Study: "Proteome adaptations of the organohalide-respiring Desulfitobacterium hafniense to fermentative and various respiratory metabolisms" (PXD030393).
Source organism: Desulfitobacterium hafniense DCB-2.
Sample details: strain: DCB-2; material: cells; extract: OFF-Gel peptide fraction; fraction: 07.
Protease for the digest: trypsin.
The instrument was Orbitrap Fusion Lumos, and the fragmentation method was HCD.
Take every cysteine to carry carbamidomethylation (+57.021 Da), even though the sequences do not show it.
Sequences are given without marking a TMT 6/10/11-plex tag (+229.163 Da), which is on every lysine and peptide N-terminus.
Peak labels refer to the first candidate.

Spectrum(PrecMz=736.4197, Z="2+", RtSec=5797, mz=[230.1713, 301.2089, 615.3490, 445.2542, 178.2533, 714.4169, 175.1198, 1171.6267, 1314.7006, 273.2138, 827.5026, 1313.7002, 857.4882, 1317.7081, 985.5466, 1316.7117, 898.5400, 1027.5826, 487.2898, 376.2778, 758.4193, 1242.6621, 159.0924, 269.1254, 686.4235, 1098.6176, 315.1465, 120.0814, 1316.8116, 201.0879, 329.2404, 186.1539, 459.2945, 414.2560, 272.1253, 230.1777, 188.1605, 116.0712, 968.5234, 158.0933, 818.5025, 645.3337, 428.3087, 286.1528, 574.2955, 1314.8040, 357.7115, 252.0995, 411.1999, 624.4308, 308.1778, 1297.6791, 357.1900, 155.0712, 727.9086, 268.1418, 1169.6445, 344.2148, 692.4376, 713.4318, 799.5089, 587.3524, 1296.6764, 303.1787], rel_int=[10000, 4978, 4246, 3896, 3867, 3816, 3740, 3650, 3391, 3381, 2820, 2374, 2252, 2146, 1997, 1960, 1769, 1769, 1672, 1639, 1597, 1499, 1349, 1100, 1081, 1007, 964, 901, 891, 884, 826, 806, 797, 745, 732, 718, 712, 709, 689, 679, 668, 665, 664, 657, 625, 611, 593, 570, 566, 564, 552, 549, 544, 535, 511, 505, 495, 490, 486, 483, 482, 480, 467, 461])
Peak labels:
175.1198: y(1) +R
303.1787: y(2) +Q
445.2542: y(4) +AA
574.2955: y(5) +E
645.3337: y(6) +A
758.4193: y(7) +L
857.4882: y(8) +V
985.5466: y(9) +Q
1171.6267: y(10) +W
301.2089: b(1) +A
487.2898: b(2) +W
615.3490: b(3) +Q
714.4169: b(4) +V
827.5026: b(5) +L
898.5400: b(6) +A
1027.5826: b(7) +E
1098.6176: b(8) +A
158.0933: y(1)-17
286.1528: y(2)-17
357.1900: y(3)-17
968.5234: y(9)-17
273.2138: a(1)
459.2945: a(2)
587.3524: a(3)
686.4235: a(4)
799.5089: a(5)
727.9086: parent-17^2
201.0879: int(AE)
272.1253: int(AEA)
315.1465: int(WQ)
159.0924: imm. W
230.1713: intact tag
Peptide call: AWQVLAEAAQR
Certainty: 99%
Calculated monoisotopic mass: 1470.8146 Da; Intensity explained: 66%; Protein match: SAM-dependent methyltransferase (Dhaf_2731, B8FWE5); Protein's organism: Desulfitobacterium hafniense